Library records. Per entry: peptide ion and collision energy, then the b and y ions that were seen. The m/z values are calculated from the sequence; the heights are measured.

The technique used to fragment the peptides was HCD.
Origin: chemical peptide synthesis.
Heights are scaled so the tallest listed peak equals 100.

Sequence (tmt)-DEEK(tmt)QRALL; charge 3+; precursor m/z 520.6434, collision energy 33
- 132.102 | 27 y1
- 245.186 | 25 y2
- 345.197 | 66 b1
- 474.240 | 40 b2
- 479.324 | 42 y6^2
- 480.774 | 85 b4^2
- 543.845 | 52 y7^2
- 544.803 | 51 b5^2
- 603.282 | 24 b3
- 608.367 | 100 y8^2
- 622.854 | 12 b6^2

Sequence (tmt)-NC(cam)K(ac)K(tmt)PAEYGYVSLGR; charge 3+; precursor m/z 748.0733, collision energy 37
- 175.119 | 55 y1
- 232.140 | 15 y2
- 344.213 | 36 b1
- 345.224 | 13 y3
- 432.257 | 27 y4
- 504.244 | 21 b2
- 516.307 | 99 b4^2
- 531.325 | 17 y5
- 564.834 | 6 b5^2
- 600.352 | 26 b6^2
- 664.873 | 58 b7^2
- 674.349 | 32 b3
- 694.388 | 10 y6
- 746.405 | 20 b8^2
- 751.410 | 29 y7
- 774.916 | 63 b9^2
- 784.935 | 14 y12^2
- 856.448 | 37 b10^2
- 905.982 | 11 b11^2
- 914.473 | 45 y8
- 949.498 | 12 b12^2
- 950.003 | 24 y14^2
- 1034.551 | 21 b14^2
- 1114.553 | 15 y10
- 1211.605 | 100 y11

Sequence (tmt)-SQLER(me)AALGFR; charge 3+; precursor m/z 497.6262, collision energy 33
- 175.119 | 53 y1
- 317.202 | 5 b1
- 322.187 | 2 y2
- 379.209 | 19 y3
- 402.746 | 44 y7^2
- 429.256 | 22 b5^2
- 445.261 | 29 b2
- 464.774 | 7 b6^2
- 467.267 | 6 y8^2
- 492.293 | 57 y4
- 500.293 | 24 b7^2
- 523.809 | 6 y9^2
- 556.835 | 25 b8^2
- 558.345 | 25 b3
- 563.330 | 35 y5
- 585.346 | 100 b9^2
- 587.838 | 8 y10^2
- 634.367 | 47 y6
- 658.880 | 64 b10^2
- 687.387 | 34 b4
- 1169.684 | 2 b9

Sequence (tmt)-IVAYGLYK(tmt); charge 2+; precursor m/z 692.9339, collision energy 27
- 343.254 | 100 b1
- 376.276 | 46 y1
- 442.323 | 78 b2
- 513.360 | 79 b3
- 539.339 | 39 y2
- 652.423 | 13 y3
- 676.423 | 60 b4
- 709.445 | 70 y4
- 733.445 | 15 b5
- 846.529 | 24 b6
- 872.508 | 56 y5
- 943.545 | 61 y6
- 1009.592 | 16 b7
- 1042.613 | 77 y7

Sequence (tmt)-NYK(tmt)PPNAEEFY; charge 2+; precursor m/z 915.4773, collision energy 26
- 182.081 | 2 y1
- 329.150 | 3 y2
- 344.213 | 4 b1
- 507.276 | 5 b2
- 586.845 | 10 b6^2
- 622.364 | 13 b7^2
- 686.885 | 36 b8^2
- 751.406 | 100 b9^2
- 824.940 | 83 b10^2
- 864.534 | 48 b3
- 869.368 | 2 y7
- 961.587 | 2 b4
- 966.420 | 49 y8
- 1323.678 | 5 y9
- 1372.763 | 3 b8
- 1486.742 | 3 y10
- 1501.805 | 2 b9

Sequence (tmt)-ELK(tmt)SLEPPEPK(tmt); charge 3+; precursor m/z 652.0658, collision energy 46
- 237.168 | 3 y2^2
- 350.216 | 2 y4^2
- 359.213 | 25 b1
- 376.276 | 20 y1
- 398.742 | 3 y5^2
- 415.281 | 8 b3^2
- 458.797 | 20 b4^2
- 472.297 | 11 b2
- 473.328 | 100 y2
- 515.339 | 9 b5^2
- 579.860 | 10 b6^2
- 602.371 | 6 y3
- 628.387 | 6 b7^2
- 699.424 | 18 y4
- 796.477 | 19 y5
- 798.492 | 1 y10^2
- 829.555 | 10 b3
- 916.587 | 9 b4
- 1029.671 | 4 b5
- 1158.714 | 4 b6

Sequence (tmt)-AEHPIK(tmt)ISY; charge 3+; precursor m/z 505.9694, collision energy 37
- 182.081 | 4 y1
- 269.113 | 5 y2
- 284.158 | 22 b3^2
- 301.207 | 13 b1
- 332.684 | 6 b4^2
- 382.197 | 1 y3
- 389.226 | 6 b5^2
- 430.250 | 100 b2
- 475.300 | 4 y6^2
- 567.309 | 93 b3
- 567.855 | 8 b6^2
- 664.362 | 1 b4
- 739.455 | 26 y4
- 777.446 | 2 b5
- 852.539 | 7 y5
- 949.592 | 10 y6

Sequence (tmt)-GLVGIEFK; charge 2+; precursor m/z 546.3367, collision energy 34
- 147.113 | 38 y1
- 294.181 | 62 y2
- 400.276 | 13 b2
- 423.224 | 3 y3
- 499.344 | 14 b3
- 556.366 | 63 b4
- 669.450 | 54 b5
- 798.492 | 100 b6
- 945.561 | 17 b7

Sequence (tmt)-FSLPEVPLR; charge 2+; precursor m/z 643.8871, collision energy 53
- 175.119 | 100 y1
- 288.203 | 5 y2
- 377.239 | 50 b1
- 385.256 | 25 y3
- 464.271 | 73 b2
- 484.324 | 21 y4
- 577.355 | 42 b3
- 674.407 | 3 b4
- 710.420 | 5 y6
- 803.450 | 12 b5
- 823.504 | 1 y7
- 910.536 | 1 y8

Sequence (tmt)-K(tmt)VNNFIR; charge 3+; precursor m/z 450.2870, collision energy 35
- 175.119 | 100 y1
- 288.203 | 8 y2
- 294.218 | 19 b1^2
- 343.752 | 9 b2^2
- 400.773 | 26 b3^2
- 435.271 | 7 y3
- 457.795 | 100 b4^2
- 531.329 | 43 b5^2
- 549.314 | 7 y4
- 587.871 | 24 b6^2
- 663.357 | 8 y5
- 762.426 | 13 y6

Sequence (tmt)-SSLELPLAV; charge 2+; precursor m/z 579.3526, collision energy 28
- 118.086 | 3 y1
- 189.123 | 19 y2
- 399.260 | 25 y4
- 646.361 | 34 b4
- 759.445 | 100 b5
- 969.582 | 23 b7
- 1040.619 | 3 b8

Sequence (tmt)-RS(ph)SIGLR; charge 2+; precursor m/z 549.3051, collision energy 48
- 175.119 | 100 y1
- 288.203 | 7 y2
- 345.224 | 10 y3
- 386.271 | 19 b1
- 458.309 | 6 y4
- 545.341 | 17 y5